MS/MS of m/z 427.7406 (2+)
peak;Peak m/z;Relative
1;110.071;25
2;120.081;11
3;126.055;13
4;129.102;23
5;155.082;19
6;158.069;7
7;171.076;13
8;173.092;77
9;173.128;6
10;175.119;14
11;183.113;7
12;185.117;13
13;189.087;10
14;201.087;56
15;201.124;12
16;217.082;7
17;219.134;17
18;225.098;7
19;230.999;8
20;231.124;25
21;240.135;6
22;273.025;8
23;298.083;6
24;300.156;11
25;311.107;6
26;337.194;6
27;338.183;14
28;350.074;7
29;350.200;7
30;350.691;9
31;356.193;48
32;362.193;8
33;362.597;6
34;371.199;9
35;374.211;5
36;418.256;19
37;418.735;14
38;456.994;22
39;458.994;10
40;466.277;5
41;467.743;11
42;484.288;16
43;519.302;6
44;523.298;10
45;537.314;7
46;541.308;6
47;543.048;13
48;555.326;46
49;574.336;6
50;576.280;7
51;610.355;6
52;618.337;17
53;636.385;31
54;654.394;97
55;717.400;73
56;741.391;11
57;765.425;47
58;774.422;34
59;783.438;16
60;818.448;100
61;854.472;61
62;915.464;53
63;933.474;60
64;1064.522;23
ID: AEVAKHSL, 0.99
Mass error: +1.0 ppm
Cleavages seen: 7 of 7
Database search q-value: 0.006
Protein: Heat shock 70 kDa protein 14 (HSPA14, Q0VDF9)
Observed mass: 853.467 Da
Marked peaks: immonium H (110.07) | a(2) (173.09) | b(2) (201.09) | y(2)-H2O (201.12) | y(2) (219.13) | internal HS (225.10) | b(3) (300.16) | y(3)-H2O (338.18) | y(3) (356.19) | b(7)++ (362.19) | prec-H2O++ (418.74) | y(4)-H2O (466.28) | y(4) (484.29) | y(5)-H2O (537.31) | y(5) (555.33) | b(6)-H2O (618.34) | y(6)-H2O (636.39) | y(6) (654.39) | y(7)-H2O (765.43) | y(7) (783.44) | prec (854.47)

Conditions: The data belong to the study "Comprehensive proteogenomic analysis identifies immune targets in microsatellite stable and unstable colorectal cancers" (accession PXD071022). The sample comes from Homo sapiens. Sample conditions: material: primary tumor tissue (colon); clinical group: colorectal adenocarcinoma; extract: HLA class I peptides (W6/32 immunoprecipitation). Measurement was carried out with no protease digestion. The mass spectrometer used for acquisition was Orbitrap Ascend.